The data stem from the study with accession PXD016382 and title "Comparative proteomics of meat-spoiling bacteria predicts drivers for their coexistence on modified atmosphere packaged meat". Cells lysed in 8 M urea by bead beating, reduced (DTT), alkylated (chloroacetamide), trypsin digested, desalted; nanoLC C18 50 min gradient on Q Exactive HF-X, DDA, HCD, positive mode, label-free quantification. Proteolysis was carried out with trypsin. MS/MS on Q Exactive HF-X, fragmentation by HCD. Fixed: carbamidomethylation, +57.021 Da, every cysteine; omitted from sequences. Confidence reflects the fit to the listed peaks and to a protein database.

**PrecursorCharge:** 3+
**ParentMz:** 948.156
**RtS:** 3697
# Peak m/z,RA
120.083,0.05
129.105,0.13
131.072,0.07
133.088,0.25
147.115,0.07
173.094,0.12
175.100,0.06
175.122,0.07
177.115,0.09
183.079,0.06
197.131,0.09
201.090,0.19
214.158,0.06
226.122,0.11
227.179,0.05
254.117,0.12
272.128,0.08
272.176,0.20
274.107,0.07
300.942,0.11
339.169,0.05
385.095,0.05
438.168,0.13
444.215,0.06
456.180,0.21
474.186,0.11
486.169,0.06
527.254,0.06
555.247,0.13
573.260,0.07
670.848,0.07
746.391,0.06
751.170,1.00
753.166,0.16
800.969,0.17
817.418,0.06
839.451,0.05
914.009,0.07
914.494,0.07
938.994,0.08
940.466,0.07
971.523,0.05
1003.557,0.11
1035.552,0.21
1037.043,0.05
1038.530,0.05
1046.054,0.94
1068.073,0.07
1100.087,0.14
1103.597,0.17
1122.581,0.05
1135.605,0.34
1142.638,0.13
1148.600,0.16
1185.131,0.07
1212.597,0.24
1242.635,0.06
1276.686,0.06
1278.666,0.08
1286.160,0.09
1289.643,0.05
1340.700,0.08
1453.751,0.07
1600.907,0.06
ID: EAASDVAEGADFLIIKPAM[Oxidation]AYM[Oxidation]DIIR (confidence 0.90)
Mods: oxidation on M19 and oxidation on M22
Theoretical neutral mass: 2841.3929 Da
Matched intensity: 39%
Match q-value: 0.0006
Protein match: Delta-aminolevulinic acid dehydratase (hemB, A0A291KIZ4)
Protein positions: 238-263
Protein's organism: Brochothrix thermosphacta
Measured neutral mass: 2841.446 Da
Order not fixed by the main ion series: E1-A2, G9-A10, F12-I14, P17-I25
Labelled peaks: 1135.605 y20++, 1212.597 y10+, 456.180 b5-H2O+, 1035.552 y18++, 201.090 b2+, 1103.597 y20-CH4SO++, 1100.087 y19++, 555.247 b6-H2O+, 254.117 b3-H2O+, 173.094 a2+, 474.186 b5+, 1003.557 y18-CH4SO++, 1286.160 y23++, 1340.700 y11+, 272.128 b3+, 175.122 y1+, 1068.073 y19-CH4SO++, 1185.131 y21++, 274.107 ASD internal, 573.260 b6+, 670.848 y11++, 914.009 y15++, 1453.751 y12+, 183.079 b2-H2O+, 1242.635 y22++, 1276.686 y11-CH4SO+, 120.083 immonium F, 971.523 y16++